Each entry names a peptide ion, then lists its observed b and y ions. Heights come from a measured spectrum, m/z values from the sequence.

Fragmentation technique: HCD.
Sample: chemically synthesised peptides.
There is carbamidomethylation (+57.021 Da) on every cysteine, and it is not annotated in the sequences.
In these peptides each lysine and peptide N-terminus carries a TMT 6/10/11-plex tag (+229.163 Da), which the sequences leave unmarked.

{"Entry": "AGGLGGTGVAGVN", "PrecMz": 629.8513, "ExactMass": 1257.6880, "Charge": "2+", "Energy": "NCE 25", "data": [[133.061,83,"y1"],[232.129,24,"y2"],[289.151,19,"y3"],[301.207,3,"b1"],[360.188,40,"y4"],[415.250,5,"b3"],[528.334,22,"b4"],[617.325,7,"y7"],[642.377,12,"b6"],[743.425,19,"b7"],[800.446,62,"b8"],[899.515,83,"b9"],[970.552,62,"b10"],[1027.573,100,"b11"],[1126.642,10,"b12"]]}

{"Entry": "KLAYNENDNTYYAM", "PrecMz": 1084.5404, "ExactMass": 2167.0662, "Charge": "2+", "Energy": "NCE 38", "data": [[150.058,5,"y1"],[221.095,6,"y2"],[384.159,1,"y3"],[587.428,30,"b1"],[646.374,22,"b7++"],[700.512,16,"b2"],[703.888,100,"b8++"],[760.909,60,"b9++"],[771.549,20,"b3"],[811.433,21,"b10++"],[892.965,3,"b11++"],[934.613,9,"b4"],[1048.656,10,"b5"],[1177.698,6,"b6"],[1291.741,4,"b7"],[1406.768,6,"b8"],[1520.811,3,"b9"]]}

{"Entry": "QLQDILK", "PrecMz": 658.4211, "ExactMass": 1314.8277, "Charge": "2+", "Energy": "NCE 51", "data": [[358.229,100,"b1"],[359.239,8,"y4++"],[376.276,33,"y1"],[471.313,21,"b2"],[489.360,16,"y2"],[599.371,11,"b3"],[602.444,7,"y3"],[714.398,40,"b4"],[717.471,2,"y4"],[827.482,2,"b5"]]}

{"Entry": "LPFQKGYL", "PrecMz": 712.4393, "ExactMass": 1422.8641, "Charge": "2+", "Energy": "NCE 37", "data": [[343.254,100,"b1"],[440.307,3,"b2"],[536.850,8,"b5++"],[541.316,9,"y7++"],[565.360,7,"b6++"],[587.375,6,"b3"],[646.892,10,"b7++"],[709.445,17,"y4"],[715.434,7,"b4"],[837.503,12,"y5"],[984.572,9,"y6"],[1081.624,99,"y7"]]}

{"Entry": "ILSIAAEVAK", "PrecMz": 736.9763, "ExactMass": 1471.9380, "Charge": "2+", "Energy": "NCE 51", "data": [[343.254,100,"b1"],[376.276,25,"y1"],[447.313,21,"y2"],[456.338,55,"b2"],[543.370,63,"b3"],[546.381,8,"y3"],[656.454,17,"b4"],[675.424,3,"y4"],[727.492,19,"b5"],[746.461,3,"y5"],[798.529,7,"b6"],[817.498,2,"y6"],[927.571,3,"b7"]]}

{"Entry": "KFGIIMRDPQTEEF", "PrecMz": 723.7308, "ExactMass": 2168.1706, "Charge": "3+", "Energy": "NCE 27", "data": [[166.086,35,"y1"],[294.218,14,"b1++"],[295.129,10,"y2"],[367.752,10,"b2++"],[396.263,14,"b3++"],[424.171,4,"y3"],[452.805,33,"b4++"],[509.347,18,"b5++"],[525.219,4,"y4"],[574.867,10,"b6++"],[587.428,2,"b1"],[652.917,12,"b7++"],[710.431,100,"b8++"],[750.330,27,"y6"],[758.957,2,"b9++"],[822.987,14,"b10++"],[873.510,8,"b11++"],[938.032,24,"b12++"],[1002.553,18,"b13++"],[1152.499,4,"y9"],[1265.583,4,"y10"]]}